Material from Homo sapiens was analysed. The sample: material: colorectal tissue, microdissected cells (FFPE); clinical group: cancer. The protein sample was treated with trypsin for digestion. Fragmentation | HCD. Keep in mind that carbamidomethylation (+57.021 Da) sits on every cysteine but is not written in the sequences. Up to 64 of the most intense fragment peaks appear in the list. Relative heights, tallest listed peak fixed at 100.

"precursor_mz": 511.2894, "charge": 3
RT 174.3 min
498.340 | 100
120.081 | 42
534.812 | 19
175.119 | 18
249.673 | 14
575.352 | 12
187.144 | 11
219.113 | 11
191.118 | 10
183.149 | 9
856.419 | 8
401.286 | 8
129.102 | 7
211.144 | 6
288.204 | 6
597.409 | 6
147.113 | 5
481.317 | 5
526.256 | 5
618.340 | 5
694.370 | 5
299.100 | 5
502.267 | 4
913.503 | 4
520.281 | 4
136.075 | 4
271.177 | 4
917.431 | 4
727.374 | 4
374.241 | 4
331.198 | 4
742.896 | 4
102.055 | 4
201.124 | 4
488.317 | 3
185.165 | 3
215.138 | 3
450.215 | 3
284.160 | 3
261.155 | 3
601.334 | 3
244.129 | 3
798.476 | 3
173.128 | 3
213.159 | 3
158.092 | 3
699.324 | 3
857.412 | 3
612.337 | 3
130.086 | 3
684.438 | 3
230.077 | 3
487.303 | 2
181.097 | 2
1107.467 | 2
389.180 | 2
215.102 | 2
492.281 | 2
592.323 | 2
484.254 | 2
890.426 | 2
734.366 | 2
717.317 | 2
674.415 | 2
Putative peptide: FATSLVDNSVPLLR, 99%
Calculated monoisotopic mass: 1530.8406 Da
Bonds covered: 10 of 13
Protein match: E3 ubiquitin-protein ligase RNF213 (RNF213, Q63HN8)
Peak annotations:
immonium F 120.081
y1-NH3 158.092
int(SL-CO) 173.128
y1 175.119
int(PL-CO) 183.149
int(LV-CO) 185.165
a2 191.118
int(SL) 201.124
int(PL) 211.144
int(LV) 213.159
int(VD) 215.102
b2 219.113
int(DN) 230.077
y4++ 249.673
y2-NH3 271.177
int(SVP) 284.160
y2 288.204
b4-H2O 389.180
y3 401.286
y4-NH3 481.317
a5 492.281
y4 498.340
b5-H2O 502.267
b5 520.281
y5 597.409
b6-H2O 601.334
y6 684.438
b7 734.366
y7 798.476
y8 913.503
b9-H2O 917.431